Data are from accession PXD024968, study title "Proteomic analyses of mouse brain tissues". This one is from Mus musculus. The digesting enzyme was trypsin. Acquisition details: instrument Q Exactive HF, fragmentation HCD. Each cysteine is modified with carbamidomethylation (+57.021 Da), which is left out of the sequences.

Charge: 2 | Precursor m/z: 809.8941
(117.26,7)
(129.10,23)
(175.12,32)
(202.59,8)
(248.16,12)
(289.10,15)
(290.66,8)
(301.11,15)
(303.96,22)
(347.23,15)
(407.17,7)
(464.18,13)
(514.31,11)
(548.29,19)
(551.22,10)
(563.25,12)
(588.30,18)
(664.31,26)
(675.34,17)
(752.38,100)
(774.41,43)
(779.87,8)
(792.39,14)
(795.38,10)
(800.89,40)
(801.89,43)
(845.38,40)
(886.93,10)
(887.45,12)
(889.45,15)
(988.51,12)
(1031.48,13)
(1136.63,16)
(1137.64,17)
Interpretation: DSSGQRVDVSPTSQR
Match probability: 99%
Other possibilities: -
Modified residues: none
Share of listed intensity explained: 48%
Bond coverage: 7 of 14
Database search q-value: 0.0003
Taxon: Mus musculus
Precursor neutral mass: 1617.774 Da
Residues whose order the peaks leave open: S2-R6, P11-Q14
Fragment annotation: 175.12 (y1 +R), 588.30 (y5), 675.34 (y6 +S), 774.41 (y7 +V), 889.45 (y8 +D), 988.51 (y9 +V), 752.38 (y14(2+)), 845.38 (b8), 1031.48 (b10 +VS), 800.89 (prec-H2O(2+))